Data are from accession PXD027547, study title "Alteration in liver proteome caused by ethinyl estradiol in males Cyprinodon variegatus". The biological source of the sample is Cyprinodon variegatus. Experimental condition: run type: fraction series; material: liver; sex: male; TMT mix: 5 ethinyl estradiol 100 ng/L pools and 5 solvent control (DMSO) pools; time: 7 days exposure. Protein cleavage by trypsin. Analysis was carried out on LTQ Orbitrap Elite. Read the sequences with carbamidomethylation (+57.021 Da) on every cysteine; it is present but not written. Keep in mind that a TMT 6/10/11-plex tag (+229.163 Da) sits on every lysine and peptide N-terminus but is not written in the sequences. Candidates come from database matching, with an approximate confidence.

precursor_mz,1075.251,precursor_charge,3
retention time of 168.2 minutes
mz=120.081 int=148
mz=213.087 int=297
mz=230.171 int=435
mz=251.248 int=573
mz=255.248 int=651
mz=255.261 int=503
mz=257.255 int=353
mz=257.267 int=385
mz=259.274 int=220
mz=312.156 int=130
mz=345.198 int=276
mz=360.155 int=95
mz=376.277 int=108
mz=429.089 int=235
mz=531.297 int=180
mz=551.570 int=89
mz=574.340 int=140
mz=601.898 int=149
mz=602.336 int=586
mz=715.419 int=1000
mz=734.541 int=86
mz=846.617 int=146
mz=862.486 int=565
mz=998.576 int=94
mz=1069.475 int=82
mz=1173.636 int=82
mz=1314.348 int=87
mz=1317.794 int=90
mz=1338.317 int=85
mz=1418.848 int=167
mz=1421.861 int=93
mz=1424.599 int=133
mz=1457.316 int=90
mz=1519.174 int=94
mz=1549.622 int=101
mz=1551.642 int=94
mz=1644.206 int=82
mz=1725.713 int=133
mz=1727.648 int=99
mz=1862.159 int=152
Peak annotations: 376.277: y1 +K, 846.617: y3 +LK, 601.898: y6²⁺ +NLE, 345.198: b1 +D, 531.297: b3 +VS, 602.336: b4 +A, 715.419: b5 +L, 862.486: b6 +F, 1173.636: b9 +PDV, 574.340: a4, 312.156: internal PDV, 360.155: internal FPD, 120.081: F immonium, 230.171: cleaved tag
Proposed peptides:
#1 DVSALFPDVVNCMQTDNLELKK: secure
Modifications: only the fixed ones
Chemical formula: C133[13C]12H238N31[15N]3O43S2
Calculated monoisotopic mass: 3222.7237 Da
Share of listed intensity explained: 44%
Cleavages seen: 9 of 21
Residues the ladder does not order: V2-S3, P7-V9, V10-D16, N17-E19, L20-K21